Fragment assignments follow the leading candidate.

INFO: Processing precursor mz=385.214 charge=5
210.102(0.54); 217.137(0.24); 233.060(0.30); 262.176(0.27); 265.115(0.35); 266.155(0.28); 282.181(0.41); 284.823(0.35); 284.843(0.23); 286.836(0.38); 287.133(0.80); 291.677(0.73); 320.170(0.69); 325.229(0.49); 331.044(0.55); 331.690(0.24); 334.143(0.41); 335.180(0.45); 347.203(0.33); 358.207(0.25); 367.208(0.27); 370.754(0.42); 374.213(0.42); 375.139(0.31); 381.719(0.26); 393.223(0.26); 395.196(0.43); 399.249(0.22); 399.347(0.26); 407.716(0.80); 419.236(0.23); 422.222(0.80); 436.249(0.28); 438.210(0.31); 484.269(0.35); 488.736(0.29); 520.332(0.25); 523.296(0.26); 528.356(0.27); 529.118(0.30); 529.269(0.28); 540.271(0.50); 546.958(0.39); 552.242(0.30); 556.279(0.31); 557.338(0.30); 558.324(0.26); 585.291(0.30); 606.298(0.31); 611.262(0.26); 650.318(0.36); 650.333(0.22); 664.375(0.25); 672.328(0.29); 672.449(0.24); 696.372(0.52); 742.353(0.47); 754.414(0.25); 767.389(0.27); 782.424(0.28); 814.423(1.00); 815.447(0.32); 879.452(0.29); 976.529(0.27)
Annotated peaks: 320.170 -> b(3)-NH3, 407.716 -> y(7)++, 419.236 -> b(4)-NH3, 422.222 -> y(4), 523.296 -> b(5), 814.423 -> y(7), 879.452 -> b(17)-H2O++
Best match: KHAVSEGTKAVTKYTSSK (tentative)

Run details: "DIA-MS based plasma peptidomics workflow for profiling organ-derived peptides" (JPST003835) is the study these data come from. Source species: Mus musculus. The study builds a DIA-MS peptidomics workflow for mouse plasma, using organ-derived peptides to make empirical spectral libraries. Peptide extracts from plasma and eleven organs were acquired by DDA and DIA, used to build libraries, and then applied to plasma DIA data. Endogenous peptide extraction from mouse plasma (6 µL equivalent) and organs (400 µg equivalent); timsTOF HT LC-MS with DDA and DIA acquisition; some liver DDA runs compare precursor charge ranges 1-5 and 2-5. Recorded for this sample: material: cerebellum; extract: endogenous peptide extract. These are peptides measured without any protease digest. Analysis was carried out on timsTOF HT.